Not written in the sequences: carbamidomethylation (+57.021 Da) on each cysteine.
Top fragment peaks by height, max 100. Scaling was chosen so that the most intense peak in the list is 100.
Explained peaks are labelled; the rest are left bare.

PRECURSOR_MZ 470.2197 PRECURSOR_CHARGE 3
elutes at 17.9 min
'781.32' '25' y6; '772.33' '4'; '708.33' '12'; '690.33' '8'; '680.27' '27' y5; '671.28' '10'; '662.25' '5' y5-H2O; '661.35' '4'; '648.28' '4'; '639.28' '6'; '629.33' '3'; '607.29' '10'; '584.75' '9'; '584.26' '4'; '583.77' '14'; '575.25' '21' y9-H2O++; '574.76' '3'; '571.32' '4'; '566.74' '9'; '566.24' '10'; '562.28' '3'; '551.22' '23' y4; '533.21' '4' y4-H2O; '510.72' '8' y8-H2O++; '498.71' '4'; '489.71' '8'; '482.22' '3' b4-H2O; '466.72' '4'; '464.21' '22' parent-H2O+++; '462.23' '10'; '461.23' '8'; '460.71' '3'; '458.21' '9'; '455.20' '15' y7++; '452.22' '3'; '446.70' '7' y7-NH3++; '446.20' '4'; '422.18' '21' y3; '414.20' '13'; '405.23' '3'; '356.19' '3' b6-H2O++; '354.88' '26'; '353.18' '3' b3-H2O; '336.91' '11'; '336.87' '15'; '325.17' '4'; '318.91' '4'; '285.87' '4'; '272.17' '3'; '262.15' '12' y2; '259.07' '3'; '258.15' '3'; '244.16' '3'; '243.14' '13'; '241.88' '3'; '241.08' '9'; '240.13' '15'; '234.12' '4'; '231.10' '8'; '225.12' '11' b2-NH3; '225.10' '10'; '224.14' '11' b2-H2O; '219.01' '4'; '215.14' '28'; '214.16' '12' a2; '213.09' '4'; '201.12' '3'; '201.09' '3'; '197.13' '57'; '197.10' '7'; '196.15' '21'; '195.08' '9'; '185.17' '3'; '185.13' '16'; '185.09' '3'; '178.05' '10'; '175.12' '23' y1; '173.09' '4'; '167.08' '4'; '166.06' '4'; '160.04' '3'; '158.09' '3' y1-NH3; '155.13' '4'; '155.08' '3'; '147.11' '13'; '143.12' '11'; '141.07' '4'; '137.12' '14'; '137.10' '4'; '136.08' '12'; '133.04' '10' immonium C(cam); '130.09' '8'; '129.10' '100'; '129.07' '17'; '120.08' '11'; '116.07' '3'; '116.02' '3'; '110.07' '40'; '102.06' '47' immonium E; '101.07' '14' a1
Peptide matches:
1. QLEEKTEECSR [0.99]
Mods: only the fixed ones
Calculated monoisotopic mass: 1407.6300 Da
Explained intensity: 30%
Bond coverage: 7 of 10
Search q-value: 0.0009
Precursor neutral mass: 1407.637 Da
Order not shown by the fragments: Q1-E4

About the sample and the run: The sample: organism: Homo sapiens; hepatitis C virus; strain: Huh7.5; material: cell lysate streptavidin pull-down; extract: biotinylated proteins, streptavidin enrichment, in-gel trypsin digest. The digesting enzyme was trypsin. MS instrument: Q Exactive | fragmentation: HCD.